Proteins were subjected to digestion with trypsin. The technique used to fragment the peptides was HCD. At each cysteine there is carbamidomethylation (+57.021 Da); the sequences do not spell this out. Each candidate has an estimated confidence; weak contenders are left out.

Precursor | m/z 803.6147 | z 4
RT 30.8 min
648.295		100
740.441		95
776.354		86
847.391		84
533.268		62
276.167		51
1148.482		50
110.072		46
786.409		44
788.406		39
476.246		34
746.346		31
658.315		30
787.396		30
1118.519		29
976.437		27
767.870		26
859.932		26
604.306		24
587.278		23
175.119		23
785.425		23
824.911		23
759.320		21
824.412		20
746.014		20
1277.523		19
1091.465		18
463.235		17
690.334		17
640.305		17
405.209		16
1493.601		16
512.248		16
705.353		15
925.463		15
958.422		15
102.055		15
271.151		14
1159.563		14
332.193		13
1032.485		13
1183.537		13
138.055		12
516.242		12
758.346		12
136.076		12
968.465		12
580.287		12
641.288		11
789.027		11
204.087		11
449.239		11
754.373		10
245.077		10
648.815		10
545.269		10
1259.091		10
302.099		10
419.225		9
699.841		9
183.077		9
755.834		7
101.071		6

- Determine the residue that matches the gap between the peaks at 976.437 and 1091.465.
  Gap 115.028: aspartate (D), residue mass 115.027.

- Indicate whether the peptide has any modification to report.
  No, none to report.

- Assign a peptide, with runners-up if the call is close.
  NRPGLSYHYAHTHLASEEGDEAQDQETR
Confidence: 99%

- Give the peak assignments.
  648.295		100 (y5)
740.441		95 (unassigned)
776.354		86 (y6)
847.391		84 (y7)
533.268		62 (y4)
276.167		51 (y2)
1148.482		50 (y10)
110.072		46 (imm. H)
786.409		44 (unassigned)
788.406		39 (b7)
476.246		34 (unassigned)
746.346		31 (b20^3+ isotope)
658.315		30 (unassigned)
787.396		30 (unassigned)
1118.519		29 (b20^2+)
976.437		27 (y8)
767.870		26 (b13^2+)
859.932		26 (b15^2+)
604.306		24 (unassigned)
587.278		23 (unassigned)
175.119		23 (y1)
785.425		23 (unassigned)
824.911		23 (b14^2+ isotope)
759.320		21 (y6-NH3)
824.412		20 (b14^2+)
746.014		20 (b20^3+)
1277.523		19 (y11)
1091.465		18 (y9)
463.235		17 (b8^2+)
690.334		17 (b12-H2O^2+)
640.305		17 (b11-NH3^2+)
405.209		16 (y3)
1493.601		16 (y13)
512.248		16 (b13^3+)
705.353		15 (unassigned)
925.463		15 (b8)
958.422		15 (y17^2+)
102.055		15 (imm. E)
271.151		14 (b2)
1159.563		14 (b10)
332.193		13 (unassigned)
1032.485		13 (b18^2+)
1183.537		13 (unassigned)
138.055		12 (unassigned)
516.242		12 (y4-NH3)
758.346		12 (y6-H2O)
136.076		12 (imm. Y)
968.465		12 (unassigned)
580.287		12 (b10^2+)
641.288		11 (unassigned)
789.027		11 (b21^3+)
204.087		11 (unassigned)
449.239		11 (unassigned)
754.373		10 (unassigned)
245.077		10 (internal DE)
648.815		10 (b11^2+)
545.269		10 (unassigned)
1259.091		10 (unassigned)
302.099		10 (internal EGD)
419.225		9 (unassigned)
699.841		9 (unassigned)
183.077		9 (unassigned)
755.834		7 (unassigned)
101.071		6 (imm. Q)

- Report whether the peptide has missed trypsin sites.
  It has none.

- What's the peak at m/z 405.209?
  m/z 405.209 is labelled y3, which refers to the last 3 residues (ETR), charge 1+.

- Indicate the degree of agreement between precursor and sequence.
  Calculation gives m/z 803.6161, hence an error of -1.7 ppm.

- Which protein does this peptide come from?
  Zinc finger protein DPF3 (DPF3, Q92784, Homo sapiens), residues 209 to 236.